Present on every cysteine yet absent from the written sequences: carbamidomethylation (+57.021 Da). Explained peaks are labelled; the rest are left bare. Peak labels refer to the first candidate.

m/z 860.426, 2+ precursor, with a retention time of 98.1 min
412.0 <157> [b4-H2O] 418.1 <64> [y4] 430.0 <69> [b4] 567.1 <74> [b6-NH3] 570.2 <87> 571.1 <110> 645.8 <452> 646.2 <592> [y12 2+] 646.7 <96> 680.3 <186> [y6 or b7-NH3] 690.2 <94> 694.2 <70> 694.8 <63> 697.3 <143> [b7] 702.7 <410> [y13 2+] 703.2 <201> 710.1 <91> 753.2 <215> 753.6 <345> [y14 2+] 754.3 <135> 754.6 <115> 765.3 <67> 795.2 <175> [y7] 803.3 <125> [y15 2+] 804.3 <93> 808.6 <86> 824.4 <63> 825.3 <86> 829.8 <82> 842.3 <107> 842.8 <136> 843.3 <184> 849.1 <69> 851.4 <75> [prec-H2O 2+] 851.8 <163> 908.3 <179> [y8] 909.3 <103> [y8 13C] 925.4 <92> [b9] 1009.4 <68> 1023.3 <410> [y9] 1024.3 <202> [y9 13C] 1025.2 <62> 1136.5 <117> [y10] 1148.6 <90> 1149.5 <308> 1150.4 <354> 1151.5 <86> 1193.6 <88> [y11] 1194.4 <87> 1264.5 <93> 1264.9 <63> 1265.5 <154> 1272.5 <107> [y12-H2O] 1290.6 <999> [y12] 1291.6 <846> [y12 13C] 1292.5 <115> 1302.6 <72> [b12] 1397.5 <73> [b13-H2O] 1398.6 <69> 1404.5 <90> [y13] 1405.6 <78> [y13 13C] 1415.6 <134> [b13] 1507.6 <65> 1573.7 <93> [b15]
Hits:
1. DVTNPGLDIDDFIGTK [secure]
Chemical formula: C75H118N18O28
Theoretical neutral mass: 1718.8363 Da
Matched intensity: 58%
Precursor neutral mass: 1718.837 Da
Order not shown by the fragments: D10-F12, G14-T15

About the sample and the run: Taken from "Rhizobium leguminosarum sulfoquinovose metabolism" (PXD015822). Sampled organism(s): Rhizobium cf. leguminosarum. The study examines how Rhizobium leguminosarum metabolises sulfoquinovose by comparing whole-cell proteomes of cultures grown with and without sulfoquinovose. Five biological replicates per growth condition were analysed by label-free quantification. Sample details: material: whole cell lysate; treatment: sulfoquinovose. Digestion protease: trypsin. The fragmentation method was CID, and the measurements were made on LTQ Orbitrap Elite. Expect fragment mass errors of up to 0.5 m/z.